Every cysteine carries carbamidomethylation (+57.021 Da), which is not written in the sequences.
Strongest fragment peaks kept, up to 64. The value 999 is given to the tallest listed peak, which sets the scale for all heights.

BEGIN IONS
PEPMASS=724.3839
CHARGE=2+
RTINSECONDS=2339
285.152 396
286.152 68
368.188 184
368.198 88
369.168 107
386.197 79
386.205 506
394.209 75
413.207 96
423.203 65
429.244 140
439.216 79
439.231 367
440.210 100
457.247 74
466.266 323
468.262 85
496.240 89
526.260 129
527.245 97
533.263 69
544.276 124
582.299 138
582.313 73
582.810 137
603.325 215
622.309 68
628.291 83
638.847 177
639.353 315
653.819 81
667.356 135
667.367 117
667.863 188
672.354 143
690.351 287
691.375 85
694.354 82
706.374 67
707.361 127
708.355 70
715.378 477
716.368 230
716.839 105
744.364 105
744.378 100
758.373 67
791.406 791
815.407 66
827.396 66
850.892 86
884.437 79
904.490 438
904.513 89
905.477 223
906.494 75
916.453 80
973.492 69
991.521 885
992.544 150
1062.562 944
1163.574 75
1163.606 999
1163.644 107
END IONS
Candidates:
  NGLTASLTSHFATK, 99%
Formula: C63H102N18O21 | Monoisotopic mass: 1446.7467 Da | Error: +4.5 ppm | Explained intensity: 70% | From protein: Iron-sulfur flavoprotein (NEF87_004635, A0ABY6HY48) | Protein positions: 15-28 | Precursor neutral mass: 1446.753 Da | Stretches of unproven order: F11-K14
Ion assignments: 285.152 -> b3, 368.188 -> b4-H2O, 386.205 -> b4, 429.244 -> a5, 439.231 -> b5-H2O, 440.210 -> b5-NH3, 457.247 -> b5, 466.266 -> y4, 526.260 -> b6-H2O, 527.245 -> b6-NH3, 544.276 -> b6, 582.313 -> y11^2+, 603.325 -> y5, 638.847 -> y12^2+, 639.353 -> b7-H2O, 667.356 -> y13^2+, 667.863 -> y13^2+ M+1, 672.354 -> y6-H2O, 690.351 -> y6, 715.378 -> precursor-H2O^2+, 791.406 -> y7, 904.490 -> y8, 973.492 -> y9-H2O, 991.521 -> y9, 1062.562 -> y10, 1163.606 -> y11

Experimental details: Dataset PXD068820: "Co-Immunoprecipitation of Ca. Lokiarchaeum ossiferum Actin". The sample was taken from Candidatus Lokiarchaeum ossiferum. The sample: material: formaldehyde-crosslinked cell lysate; treatment: anti-Lokiactin antibody pull-down; extract: immunoprecipitation, on-bead digest. Digestion was done with trypsin. Spectrometer: timsTOF HT.